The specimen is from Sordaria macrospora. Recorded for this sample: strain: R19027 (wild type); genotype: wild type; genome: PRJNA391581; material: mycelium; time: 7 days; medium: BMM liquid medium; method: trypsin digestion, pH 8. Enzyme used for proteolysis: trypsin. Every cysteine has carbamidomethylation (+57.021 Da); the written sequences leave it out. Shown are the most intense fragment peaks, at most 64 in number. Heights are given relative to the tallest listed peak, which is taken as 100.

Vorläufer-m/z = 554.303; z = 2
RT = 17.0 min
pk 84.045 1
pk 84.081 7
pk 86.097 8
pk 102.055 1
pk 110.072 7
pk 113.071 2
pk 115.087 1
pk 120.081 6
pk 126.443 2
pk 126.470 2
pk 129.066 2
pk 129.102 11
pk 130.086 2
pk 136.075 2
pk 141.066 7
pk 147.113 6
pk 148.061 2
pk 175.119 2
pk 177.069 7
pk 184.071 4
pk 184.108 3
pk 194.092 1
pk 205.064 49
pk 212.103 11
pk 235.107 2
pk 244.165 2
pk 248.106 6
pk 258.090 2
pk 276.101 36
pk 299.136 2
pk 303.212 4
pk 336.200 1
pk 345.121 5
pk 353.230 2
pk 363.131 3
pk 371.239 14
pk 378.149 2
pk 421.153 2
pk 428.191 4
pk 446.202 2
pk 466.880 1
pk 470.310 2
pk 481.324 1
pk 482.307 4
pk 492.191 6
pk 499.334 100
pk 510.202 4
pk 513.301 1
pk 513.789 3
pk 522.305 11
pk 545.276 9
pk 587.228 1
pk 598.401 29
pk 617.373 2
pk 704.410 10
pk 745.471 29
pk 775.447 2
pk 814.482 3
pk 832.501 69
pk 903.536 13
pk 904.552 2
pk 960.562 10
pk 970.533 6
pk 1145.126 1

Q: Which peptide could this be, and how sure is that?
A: M[Oxidation]GASFVPVRK [secure, 99%]

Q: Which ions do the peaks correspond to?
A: 499.334 is y4, 832.501 is y7, 205.064 is b2, 276.101 is b3, 598.401 is y5, 745.471 is y6, 903.536 is y8, 129.102 is y1-18, 522.305 is p-64^2, 212.103 is b3-64, 960.562 is y9, 141.066 is b2-64, 177.069 is a2, 84.081 is Imm-K-17, 147.113 is y1, 120.081 is Imm-F, 248.106 is a3, 492.191 is b5-18, 345.121 is b4-18, 303.212 is y2, 482.307 is y4-17, 510.202 is b5, 363.131 is b4, 235.107 is internal-SF, 353.230 is internal-PVR, 446.202 is b5-64, 258.090 is b3-18, 299.136 is b4-64, 129.066 is internal-GA, 130.086 is y1-17, 481.324 is y4-18

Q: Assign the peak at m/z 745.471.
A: m/z 745.471: y6, the last 6 residues (FVPVRK), charge 1+.

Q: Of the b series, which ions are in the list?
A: b2, b3, b4 and b5.